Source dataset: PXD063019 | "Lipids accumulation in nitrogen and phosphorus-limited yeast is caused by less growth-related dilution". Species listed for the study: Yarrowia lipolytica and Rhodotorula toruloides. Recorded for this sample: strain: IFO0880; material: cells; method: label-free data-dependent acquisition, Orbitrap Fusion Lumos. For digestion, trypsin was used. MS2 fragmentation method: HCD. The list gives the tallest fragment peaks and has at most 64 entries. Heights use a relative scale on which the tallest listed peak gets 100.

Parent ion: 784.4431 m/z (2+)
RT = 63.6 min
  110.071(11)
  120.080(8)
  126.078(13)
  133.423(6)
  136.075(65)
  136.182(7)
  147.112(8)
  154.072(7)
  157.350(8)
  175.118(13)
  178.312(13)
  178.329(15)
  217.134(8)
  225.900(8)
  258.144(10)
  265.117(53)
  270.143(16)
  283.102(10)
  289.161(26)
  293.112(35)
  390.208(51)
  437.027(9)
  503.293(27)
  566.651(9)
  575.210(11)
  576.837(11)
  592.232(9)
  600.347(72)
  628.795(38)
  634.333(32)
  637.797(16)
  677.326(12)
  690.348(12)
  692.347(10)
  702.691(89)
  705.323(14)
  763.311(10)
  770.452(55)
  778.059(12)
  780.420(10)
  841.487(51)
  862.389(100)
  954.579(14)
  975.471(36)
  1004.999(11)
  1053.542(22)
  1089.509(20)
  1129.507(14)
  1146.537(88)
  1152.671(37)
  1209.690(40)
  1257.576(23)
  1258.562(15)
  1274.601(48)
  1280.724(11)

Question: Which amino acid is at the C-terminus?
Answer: Arginine (R).

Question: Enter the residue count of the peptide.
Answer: Length: 16 residues.

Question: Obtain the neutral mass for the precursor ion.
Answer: 1566.872 Da, from (m/z − 1.00728) × 2.

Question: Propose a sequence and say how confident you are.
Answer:
- SSLAGPTLAGIPVTQR (confident)

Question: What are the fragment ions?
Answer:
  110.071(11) n/a
  120.080(8) n/a
  126.078(13) n/a
  133.423(6) n/a
  136.075(65) n/a
  136.182(7) n/a
  147.112(8) n/a
  154.072(7) n/a
  157.350(8) n/a
  175.118(13) y1
  178.312(13) n/a
  178.329(15) n/a
  217.134(8) n/a
  225.900(8) n/a
  258.144(10) n/a
  265.117(53) n/a
  270.143(16) b3-18
  283.102(10) n/a
  289.161(26) n/a
  293.112(35) n/a
  390.208(51) n/a
  437.027(9) n/a
  503.293(27) y4
  566.651(9) n/a
  575.210(11) n/a
  576.837(11) y11^2
  592.232(9) n/a
  600.347(72) y5
  628.795(38) n/a
  634.333(32) n/a
  637.797(16) n/a
  677.326(12) n/a
  690.348(12) n/a
  692.347(10) n/a
  702.691(89) n/a
  705.323(14) n/a
  763.311(10) n/a
  770.452(55) y7
  778.059(12) n/a
  780.420(10) b9-18
  841.487(51) y8
  862.389(100) n/a
  954.579(14) y9
  975.471(36) n/a
  1004.999(11) n/a
  1053.542(22) n/a
  1089.509(20) n/a
  1129.507(14) n/a
  1146.537(88) n/a
  1152.671(37) y11
  1209.690(40) y12
  1257.576(23) n/a
  1258.562(15) n/a
  1274.601(48) n/a
  1280.724(11) y13

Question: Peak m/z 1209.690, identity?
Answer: That peak, m/z 1209.690, is y12: the last 12 residues (GPTLAGIPVTQR), charge 1+.

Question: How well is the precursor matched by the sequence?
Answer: Using the theoretical m/z of 784.4438, one obtains an error of -0.8 ppm.

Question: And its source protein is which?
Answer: RHTO0S12e00144g1_1 (RHTO0S_12e00144g, A0A061BDY3, Rhodotorula toruloides), residues 493 to 508; it is shared, with other genes numbering 2.